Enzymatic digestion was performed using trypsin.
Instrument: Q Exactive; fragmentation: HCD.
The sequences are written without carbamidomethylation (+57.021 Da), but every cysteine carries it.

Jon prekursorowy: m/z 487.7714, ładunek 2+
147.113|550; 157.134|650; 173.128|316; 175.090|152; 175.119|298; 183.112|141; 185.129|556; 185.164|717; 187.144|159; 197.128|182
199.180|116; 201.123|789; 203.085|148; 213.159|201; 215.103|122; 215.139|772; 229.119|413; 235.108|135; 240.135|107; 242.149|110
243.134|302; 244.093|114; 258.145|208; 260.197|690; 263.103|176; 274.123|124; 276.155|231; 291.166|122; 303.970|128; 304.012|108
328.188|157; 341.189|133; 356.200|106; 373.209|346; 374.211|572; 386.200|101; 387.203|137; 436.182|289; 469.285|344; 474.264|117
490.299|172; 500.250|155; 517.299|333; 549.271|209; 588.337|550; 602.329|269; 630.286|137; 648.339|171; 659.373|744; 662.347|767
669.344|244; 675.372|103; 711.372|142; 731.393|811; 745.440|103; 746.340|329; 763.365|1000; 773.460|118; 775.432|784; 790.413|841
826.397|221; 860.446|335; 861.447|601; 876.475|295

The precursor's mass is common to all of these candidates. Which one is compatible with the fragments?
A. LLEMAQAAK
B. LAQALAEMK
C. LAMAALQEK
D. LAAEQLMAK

Choose C, LAMAALQEK. b and y ions matched to peaks: 2 for A, 5 for B, 9 for C and 4 for D.

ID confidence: 0.99
Annotated peaks:
m/z 147.113: y1
m/z 276.155: y2
m/z 517.299: y4
m/z 588.337: y5
m/z 659.373: y6
m/z 790.413: y7
m/z 861.447: y8
m/z 185.129: b2
m/z 387.203: b4
m/z 258.145: y2-H2O
m/z 386.200: y3-H2O
m/z 157.134: a2
m/z 274.123: AMA internal
Looks chimeric with: LVDVICEK, 2+, precursor 488.26. Ions: b2 213.159, b3 328.188, y4 549.271, y5 648.339, y6 763.365